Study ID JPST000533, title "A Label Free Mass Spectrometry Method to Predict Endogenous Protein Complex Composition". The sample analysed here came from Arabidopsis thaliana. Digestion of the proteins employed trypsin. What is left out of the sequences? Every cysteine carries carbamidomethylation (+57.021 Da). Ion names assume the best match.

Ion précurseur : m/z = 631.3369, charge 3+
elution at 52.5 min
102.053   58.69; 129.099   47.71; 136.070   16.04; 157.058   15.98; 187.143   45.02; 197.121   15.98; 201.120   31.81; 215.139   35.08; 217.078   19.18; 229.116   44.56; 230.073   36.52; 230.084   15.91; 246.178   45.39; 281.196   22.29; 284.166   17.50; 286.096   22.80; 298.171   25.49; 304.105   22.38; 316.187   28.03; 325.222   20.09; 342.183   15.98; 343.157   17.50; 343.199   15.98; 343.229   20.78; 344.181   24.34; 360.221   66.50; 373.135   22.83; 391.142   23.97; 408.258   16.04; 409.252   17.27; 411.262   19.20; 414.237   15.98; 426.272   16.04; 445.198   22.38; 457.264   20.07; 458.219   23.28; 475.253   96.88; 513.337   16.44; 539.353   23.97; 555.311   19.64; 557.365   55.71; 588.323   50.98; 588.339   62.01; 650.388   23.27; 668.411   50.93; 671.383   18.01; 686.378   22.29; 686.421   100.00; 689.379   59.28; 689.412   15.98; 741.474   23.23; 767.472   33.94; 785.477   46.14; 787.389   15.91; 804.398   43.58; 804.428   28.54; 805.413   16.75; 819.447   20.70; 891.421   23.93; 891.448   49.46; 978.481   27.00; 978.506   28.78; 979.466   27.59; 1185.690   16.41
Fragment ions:
187.143  TI-CO internal
215.139  TI internal
229.116  EV internal
246.178  y2
316.187  TIT internal
325.222  b3-H2O
343.199  y3-NH3
343.229  b3
344.181  TLE internal
360.221  y3
426.272  b4-H2O
457.264  ITLE internal
458.219  y4-NH3
475.253  y4
539.353  b5-H2O
557.365  b5
588.339  y5
668.411  b6-H2O
671.383  y6-H2O
686.421  b6
689.379  y6
767.472  b7-H2O
785.477  b7
787.389  y7-NH3
804.398  y7
891.448  y8
978.481  y9
ID: KTITLEVESSDTIDNVK (high)
Modified residues: none
Calculated mass: 1890.9786 Da
Share of listed intensity explained: 55%
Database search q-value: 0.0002
Measured neutral mass: 1890.989 Da